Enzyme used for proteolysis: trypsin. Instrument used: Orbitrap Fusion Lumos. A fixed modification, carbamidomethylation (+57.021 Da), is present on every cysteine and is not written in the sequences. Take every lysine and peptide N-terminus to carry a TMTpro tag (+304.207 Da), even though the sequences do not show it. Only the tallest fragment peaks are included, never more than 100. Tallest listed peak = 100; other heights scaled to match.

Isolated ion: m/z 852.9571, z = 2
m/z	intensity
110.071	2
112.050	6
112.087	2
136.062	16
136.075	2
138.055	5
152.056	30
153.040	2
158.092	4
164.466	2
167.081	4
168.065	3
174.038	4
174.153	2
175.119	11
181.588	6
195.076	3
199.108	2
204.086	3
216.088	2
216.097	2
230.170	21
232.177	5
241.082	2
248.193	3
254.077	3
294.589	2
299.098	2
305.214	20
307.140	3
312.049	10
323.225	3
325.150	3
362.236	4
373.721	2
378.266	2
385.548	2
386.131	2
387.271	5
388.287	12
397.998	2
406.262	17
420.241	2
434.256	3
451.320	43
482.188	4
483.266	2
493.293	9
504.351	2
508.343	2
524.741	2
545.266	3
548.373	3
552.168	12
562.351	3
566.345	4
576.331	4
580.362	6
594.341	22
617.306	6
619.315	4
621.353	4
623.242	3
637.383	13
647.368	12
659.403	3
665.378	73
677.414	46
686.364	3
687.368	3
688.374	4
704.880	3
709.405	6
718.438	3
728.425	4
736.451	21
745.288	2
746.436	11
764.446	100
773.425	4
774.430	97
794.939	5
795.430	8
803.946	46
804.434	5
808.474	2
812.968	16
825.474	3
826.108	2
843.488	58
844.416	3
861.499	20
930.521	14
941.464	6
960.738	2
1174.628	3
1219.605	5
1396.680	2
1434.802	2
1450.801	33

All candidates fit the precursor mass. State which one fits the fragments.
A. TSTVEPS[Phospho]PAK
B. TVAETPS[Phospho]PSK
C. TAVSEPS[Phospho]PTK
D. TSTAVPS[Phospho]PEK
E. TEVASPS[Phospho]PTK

TSTAVPS[Phospho]PEK, labeled D.

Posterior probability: 99%
Assigned peaks:
ion	m/z
cleaved tag	305.214
a1	378.266
b1	406.262
y1	451.320
b2	493.293
y2-H2O	562.351
a3	566.345
b3-H2O	576.331
y2	580.362
b3	594.341
a4	637.383
b4-H2O	647.368
y3-H2O	659.403
b4	665.378
y3	677.414
a5	736.451
b5-H2O	746.436
b5	764.446
b6-H2O	843.488
y4	844.416
b6	861.499
b7-H3PO4	930.521
y5	941.464